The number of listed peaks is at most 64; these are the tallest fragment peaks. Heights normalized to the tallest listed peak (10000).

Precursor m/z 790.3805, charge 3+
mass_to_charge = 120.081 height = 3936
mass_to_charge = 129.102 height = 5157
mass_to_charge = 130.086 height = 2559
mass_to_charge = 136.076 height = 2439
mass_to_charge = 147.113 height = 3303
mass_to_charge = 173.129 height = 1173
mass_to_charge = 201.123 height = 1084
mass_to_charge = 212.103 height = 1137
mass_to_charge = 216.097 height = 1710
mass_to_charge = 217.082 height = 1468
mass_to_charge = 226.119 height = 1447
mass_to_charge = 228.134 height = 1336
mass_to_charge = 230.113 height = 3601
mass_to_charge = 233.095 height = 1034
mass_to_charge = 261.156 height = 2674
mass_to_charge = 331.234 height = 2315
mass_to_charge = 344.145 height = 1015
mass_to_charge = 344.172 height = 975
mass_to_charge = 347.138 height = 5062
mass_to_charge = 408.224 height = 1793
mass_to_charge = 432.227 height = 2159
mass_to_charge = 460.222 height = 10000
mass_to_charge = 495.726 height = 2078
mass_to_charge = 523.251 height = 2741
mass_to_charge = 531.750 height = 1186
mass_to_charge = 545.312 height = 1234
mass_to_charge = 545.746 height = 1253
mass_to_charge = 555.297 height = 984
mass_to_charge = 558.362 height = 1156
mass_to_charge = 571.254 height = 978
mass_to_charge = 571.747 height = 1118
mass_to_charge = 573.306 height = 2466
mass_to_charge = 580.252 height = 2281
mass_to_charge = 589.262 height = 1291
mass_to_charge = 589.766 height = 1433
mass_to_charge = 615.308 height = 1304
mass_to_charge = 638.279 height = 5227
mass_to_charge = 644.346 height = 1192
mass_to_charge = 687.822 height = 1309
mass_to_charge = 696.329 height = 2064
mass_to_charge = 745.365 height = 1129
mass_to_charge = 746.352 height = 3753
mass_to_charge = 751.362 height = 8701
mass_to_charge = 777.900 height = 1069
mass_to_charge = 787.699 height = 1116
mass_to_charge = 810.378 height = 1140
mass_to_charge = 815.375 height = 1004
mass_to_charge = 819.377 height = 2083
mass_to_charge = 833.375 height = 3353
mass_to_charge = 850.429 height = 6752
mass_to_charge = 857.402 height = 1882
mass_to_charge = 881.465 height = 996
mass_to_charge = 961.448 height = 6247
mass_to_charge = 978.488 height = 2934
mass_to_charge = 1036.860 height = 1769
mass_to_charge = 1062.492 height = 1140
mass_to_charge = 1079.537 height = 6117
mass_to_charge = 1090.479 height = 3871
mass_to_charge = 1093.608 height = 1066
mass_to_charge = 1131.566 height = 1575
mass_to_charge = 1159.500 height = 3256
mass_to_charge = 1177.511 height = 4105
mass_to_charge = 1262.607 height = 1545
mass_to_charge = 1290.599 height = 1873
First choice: TDLREMSQESLTQVLDDFNK, 99%
Mods: none
Monoisotopic mass: 2368.1217 Da
Mass error: -0.8 ppm
Share of listed intensity explained: 70%
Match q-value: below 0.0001
Species: Trichoplusia ni
Neutral mass: 2368.120 Da
Ions assigned: 147.113 y1+, 261.156 y2+, 408.224 y3+, 523.251 y4+, 638.279 y5+, 751.362 y6+, 850.429 y7+, 978.488 y8+, 1079.537 y9+, 217.082 b2+, 615.308 b5+, 746.352 b6+, 833.375 b7+, 961.448 b8+, 1090.479 b9+, 545.746 b9++, 1177.511 b10+, 589.262 b10++, 1290.599 b11+, 696.329 b12++, 129.102 y1-H2O+, 130.086 y1-NH3+, 815.375 b7-H2O+, 1159.500 b10-H2O+, 580.252 b10-H2O++, 1062.492 a9+, 1262.607 a11+, 173.129 internal-SL-CO, 201.123 internal-SL, 212.103 internal-TQ-H2O, 216.097 internal-SQ, 228.134 internal-QV, 230.113 internal-TQ, 344.145 internal-LDD, 347.138 internal-MSQ, 120.081 immonium F, 589.766 b10++ isotope

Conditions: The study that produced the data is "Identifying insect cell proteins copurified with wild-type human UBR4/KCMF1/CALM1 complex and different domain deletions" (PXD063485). Species sampled: Trichoplusia ni. Sample conditions: strain: High Five cells; material: purified recombinant human UBR4/KCMF1/CALM1 complex with copurified insect proteins; extract: HisTrap affinity and size-exclusion purification. Digestion: trypsin. The measurements used Orbitrap Exploris 480 as the mass spectrometer and HCD for fragmentation.